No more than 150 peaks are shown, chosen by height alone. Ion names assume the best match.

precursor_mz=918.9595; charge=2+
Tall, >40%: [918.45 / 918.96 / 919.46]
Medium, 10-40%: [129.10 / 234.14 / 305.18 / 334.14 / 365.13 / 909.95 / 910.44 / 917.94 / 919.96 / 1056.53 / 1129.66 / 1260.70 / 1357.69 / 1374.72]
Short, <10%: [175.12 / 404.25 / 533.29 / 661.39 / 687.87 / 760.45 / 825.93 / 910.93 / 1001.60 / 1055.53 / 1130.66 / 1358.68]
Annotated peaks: 918.96 precursor(2+); 919.46 precursor(2+)+i; 1129.66 y11; 234.14 y2; 305.18 y3; 919.96 precursor(2+)+2i; 129.10 y1-18; 1374.72 y13; 1260.70 y12; 1357.69 y13-17; 334.14 b3; 910.44 precursor-18(2+)+i; 909.95 precursor-18(2+); 661.39 y6; 1130.66 y11+i; 687.87 y13(2+); 533.29 y5; 1001.60 y9; 825.93 y15(2+); 404.25 y4; 760.45 y7
Match: DAFENMGAQLVKEVASK
Reliability: secure
Close rivals: nothing close
Calculated monoisotopic mass: 1835.9087 Da
Matched intensity: 70%
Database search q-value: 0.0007
Taxon: Pseudomonas putida
Neutral mass: 1835.904 Da

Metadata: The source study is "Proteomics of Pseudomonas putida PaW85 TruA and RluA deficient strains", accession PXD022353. Species of origin: Pseudomonas putida KT2440. Recorded for this sample: strain: PaW85 (KT2440 isogenic); material: whole cells; genotype: rluA deletion; medium: M9 glucose + casamino acids; time: mid-log phase. The peptides come from proteins digested with trypsin. MS instrument: LTQ Orbitrap XL.